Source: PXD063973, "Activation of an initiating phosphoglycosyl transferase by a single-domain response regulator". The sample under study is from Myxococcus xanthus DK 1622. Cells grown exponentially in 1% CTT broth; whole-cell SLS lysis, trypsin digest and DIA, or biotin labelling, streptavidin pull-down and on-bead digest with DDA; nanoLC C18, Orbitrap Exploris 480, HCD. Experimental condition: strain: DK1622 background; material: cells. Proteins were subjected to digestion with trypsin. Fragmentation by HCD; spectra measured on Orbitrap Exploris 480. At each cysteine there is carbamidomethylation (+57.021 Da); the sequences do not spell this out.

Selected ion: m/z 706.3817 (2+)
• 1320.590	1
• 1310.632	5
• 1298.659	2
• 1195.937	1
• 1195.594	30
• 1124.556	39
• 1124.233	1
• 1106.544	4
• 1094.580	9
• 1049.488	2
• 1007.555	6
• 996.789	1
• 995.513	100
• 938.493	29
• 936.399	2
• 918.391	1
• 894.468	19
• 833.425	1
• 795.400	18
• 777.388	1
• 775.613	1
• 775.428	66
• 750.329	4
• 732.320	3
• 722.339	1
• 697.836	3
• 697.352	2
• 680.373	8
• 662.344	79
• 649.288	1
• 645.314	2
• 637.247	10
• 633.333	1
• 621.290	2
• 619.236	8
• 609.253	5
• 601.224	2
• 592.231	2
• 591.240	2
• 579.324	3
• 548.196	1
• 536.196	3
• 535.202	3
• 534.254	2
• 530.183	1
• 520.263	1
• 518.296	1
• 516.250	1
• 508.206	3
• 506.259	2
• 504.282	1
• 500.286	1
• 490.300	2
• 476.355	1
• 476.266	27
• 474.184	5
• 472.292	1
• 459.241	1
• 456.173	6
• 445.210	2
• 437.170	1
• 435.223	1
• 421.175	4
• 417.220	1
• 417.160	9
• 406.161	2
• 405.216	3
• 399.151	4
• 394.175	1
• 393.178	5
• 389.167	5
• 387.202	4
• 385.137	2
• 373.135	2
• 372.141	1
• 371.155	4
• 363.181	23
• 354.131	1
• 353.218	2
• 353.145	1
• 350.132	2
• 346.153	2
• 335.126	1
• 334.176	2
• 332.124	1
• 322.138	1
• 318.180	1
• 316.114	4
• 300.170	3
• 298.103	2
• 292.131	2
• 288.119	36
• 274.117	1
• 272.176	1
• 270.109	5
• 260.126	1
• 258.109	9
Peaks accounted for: 579.324 (y5); 680.373 (y6 +T); 795.400 (y7 +D); 894.468 (y8 +V); 1007.555 (y9 +L); 504.282 (y9++); 1094.580 (y10 +S); 1298.659 (y12 +GF); 318.180 (b3 +LGF); 405.216 (b4 +S); 518.296 (b5 +L); 833.425 (b8 +VDT); 777.388 (y7-H2O); 300.170 (b3-H2O); 387.202 (b4-H2O); 500.286 (b5-H2O); 490.300 (a5)
Suggested sequence: LGFSLVDTGAIYR [90%]
PTMs: none
Calculated monoisotopic mass: 1410.7507 Da
Cleavages seen: 7 of 12
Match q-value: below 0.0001
Organism: Myxococcus xanthus
Probable second peptide in the scan: TDAEGYIWLMGR, charge 2, m/z 706.34; its peaks: 288.119 (b3); 363.181 (y3); 417.160 (b4); 474.184 (b5); 476.266 (y4); 637.247 (b6); 662.344 (y5); 750.329 (b7); 775.428 (y6); 938.493 (y7); 995.513 (y8); 1049.488 (b9); 1124.556 (y9); 1195.594 (y10)